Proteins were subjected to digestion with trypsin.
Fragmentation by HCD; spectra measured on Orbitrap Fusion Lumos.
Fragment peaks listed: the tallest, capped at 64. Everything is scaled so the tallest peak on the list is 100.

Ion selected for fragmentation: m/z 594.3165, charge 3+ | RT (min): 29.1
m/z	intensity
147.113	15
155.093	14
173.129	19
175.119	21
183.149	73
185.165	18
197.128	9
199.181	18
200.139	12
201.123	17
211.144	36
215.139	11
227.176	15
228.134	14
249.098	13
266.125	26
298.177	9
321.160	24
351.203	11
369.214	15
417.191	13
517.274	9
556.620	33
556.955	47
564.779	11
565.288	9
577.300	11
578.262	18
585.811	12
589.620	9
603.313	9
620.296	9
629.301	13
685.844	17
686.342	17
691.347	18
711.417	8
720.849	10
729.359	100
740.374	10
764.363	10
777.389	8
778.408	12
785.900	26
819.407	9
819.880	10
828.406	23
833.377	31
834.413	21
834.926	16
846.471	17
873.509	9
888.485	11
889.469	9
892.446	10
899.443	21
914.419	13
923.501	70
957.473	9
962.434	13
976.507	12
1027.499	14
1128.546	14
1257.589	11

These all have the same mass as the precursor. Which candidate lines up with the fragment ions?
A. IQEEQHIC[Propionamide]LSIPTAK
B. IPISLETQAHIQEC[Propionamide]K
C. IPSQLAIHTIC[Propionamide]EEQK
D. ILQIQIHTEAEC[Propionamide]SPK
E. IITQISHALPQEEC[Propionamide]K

Answer: B (IPISLETQAHIQEC[Propionamide]K).

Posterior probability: 90%
Fragment assignments: {"147.113": "y1", "321.160": "y2", "578.262": "y4", "691.347": "y5", "828.406": "y6", "899.443": "y7", "1027.499": "y8", "1128.546": "y9", "564.779": "y9 2+", "1257.589": "y10", "629.301": "y10 2+", "685.844": "y11 2+", "729.359": "y12 2+", "785.900": "y13 2+", "556.620": "y14 3+", "211.144": "b2", "620.296": "y10-H2O 2+", "720.849": "y12-NH3 2+", "777.389": "y13-NH3 2+", "183.149": "a2", "173.129": "internal IS-CO", "201.123": "internal IS", "298.177": "internal PIS", "556.955": "y14 3+ isotope", "686.342": "y11 2+ isotope"}